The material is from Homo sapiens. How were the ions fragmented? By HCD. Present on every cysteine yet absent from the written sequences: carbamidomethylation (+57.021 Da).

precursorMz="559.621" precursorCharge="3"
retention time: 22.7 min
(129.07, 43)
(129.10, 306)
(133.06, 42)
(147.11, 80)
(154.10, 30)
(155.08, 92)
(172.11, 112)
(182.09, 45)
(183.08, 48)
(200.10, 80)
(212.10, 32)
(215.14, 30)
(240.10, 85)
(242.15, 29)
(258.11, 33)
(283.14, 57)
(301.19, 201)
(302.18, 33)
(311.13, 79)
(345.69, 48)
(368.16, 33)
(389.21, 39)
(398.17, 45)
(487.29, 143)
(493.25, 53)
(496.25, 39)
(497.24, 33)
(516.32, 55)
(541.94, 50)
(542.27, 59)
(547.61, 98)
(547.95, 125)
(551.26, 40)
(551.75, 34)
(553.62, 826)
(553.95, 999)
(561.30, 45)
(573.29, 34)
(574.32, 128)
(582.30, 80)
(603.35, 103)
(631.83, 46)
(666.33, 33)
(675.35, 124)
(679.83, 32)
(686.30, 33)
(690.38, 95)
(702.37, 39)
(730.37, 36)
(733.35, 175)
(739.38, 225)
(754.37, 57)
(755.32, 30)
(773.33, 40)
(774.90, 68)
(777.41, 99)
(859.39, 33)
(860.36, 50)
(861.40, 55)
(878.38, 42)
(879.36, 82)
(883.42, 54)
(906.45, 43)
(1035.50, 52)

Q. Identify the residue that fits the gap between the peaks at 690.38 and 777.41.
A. Between the peaks lies a gap of 87.03, matching serine (S), for which the residue mass is 87.03.

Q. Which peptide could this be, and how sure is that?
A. {"QAGASVKEESSSSKPGK": "99%"}

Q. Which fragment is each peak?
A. int. AG 129.07, y1-H2O 129.10, y1 147.11, int. PG 155.08, a2 172.11, b2-H2O 182.09, b2-NH3 183.08, b2 200.10, b3-NH3 240.10, y3 301.19, b4-NH3 311.13, y7^2+ 345.69, y8^2+ 389.21, b5-NH3 398.17, y15^3+ 493.25, b6-H2O 496.25, b6-NH3 497.24, y5 516.32, precursor-H2O^3+ 553.62, precursor-NH3^3+ 553.95, y11-H2O^2+ 573.29, y11^2+ 582.30, y6 603.35, y12^2+ 631.83, y13-H2O^2+ 666.33, y13^2+ 675.35, b14-H2O^2+ 679.83, y7 690.38, y15-H2O^2+ 730.37, y15^2+ 739.38, b8-NH3 754.37, y16^2+ 774.90, y8 777.41, b9-NH3 883.42, y9 906.45, y10 1035.50
Another precursor seems to contribute: KPEEDSSSNQSPAATK, 3+, precursor 559.27. Ions: y5 487.29, y6 574.32, b6 686.30, b7 773.33, b8 860.36